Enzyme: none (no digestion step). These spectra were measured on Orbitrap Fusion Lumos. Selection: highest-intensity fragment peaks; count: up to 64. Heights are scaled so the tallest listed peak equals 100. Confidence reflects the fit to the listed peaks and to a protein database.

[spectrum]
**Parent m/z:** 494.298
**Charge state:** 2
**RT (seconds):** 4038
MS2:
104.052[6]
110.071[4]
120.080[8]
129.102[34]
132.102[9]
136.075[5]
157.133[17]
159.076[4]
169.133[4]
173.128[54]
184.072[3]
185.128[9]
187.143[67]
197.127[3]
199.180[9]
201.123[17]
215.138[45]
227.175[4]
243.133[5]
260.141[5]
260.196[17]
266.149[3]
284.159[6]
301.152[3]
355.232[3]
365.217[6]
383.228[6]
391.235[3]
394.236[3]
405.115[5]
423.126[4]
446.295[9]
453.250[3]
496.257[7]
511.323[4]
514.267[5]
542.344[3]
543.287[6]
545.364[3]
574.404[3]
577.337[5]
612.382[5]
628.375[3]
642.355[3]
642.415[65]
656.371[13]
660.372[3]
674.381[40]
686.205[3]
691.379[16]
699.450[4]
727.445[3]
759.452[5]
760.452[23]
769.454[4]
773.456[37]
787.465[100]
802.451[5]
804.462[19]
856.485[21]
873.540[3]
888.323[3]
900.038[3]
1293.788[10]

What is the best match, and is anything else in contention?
{"TLMPVSVKL": 0.99}

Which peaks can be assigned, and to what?
y1 (132.102) | y2 (260.196) | y4 (446.295) | y5 (545.364) | y6 (642.415) | y7 (773.456) | b2 (215.138) | b8 (856.485) | b2-H2O (197.127) | a2 (187.143) | internal PVS-H2O (266.149) | internal PVS (284.159) | internal PVSV (383.228) | internal PVSVK (511.323) | Imm-M (104.052)

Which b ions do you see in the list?
b2 and b8.

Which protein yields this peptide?
Zinc finger and BTB domain-containing protein 49 (ZBTB49, Q6ZSB9, Homo sapiens), residues 624 to 632.